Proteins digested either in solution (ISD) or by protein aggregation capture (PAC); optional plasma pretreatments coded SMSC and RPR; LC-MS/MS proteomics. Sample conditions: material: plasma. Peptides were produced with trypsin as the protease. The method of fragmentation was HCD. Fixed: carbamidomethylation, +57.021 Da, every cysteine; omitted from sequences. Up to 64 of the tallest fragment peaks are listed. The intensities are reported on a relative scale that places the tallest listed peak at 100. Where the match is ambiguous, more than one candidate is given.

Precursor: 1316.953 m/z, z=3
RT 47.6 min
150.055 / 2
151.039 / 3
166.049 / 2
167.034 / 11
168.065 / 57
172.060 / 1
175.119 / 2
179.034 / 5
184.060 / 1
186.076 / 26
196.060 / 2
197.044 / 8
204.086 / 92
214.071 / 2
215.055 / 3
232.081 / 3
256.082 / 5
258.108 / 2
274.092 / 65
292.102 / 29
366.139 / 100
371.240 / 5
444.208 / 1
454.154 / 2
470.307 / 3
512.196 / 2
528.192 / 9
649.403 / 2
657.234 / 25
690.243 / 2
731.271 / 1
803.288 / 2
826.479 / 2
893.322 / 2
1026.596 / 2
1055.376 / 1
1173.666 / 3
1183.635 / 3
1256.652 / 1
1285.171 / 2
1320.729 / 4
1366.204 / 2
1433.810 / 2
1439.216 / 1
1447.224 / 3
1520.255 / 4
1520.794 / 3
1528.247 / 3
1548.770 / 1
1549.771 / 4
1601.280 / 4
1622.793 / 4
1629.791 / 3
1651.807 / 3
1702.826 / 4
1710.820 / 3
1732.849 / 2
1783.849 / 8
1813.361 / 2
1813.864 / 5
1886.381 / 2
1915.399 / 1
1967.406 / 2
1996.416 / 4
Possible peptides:
1. VSNQTLSLFFTVLQDVPVR plus an N-glycan near 1785 Da; its composition is open, taking the precursor as the M+1 isotope peak - 0.90
Peak labels:
175.119,y1
371.240,y3
470.307,y4
826.479,y7
1026.596,y9
1173.666,y10
1320.729,y11
1433.810,y12
168.065,oxonium HexNAc-2H2O
186.076,oxonium HexNAc-H2O
204.086,oxonium HexNAc
366.139,oxonium HexHexNAc
528.192,oxonium Hex2HexNAc
1183.635,Y1^2
1285.171,Y2^2
1366.204,Y3^2
1447.224,Y4^2
1528.247,Y5^2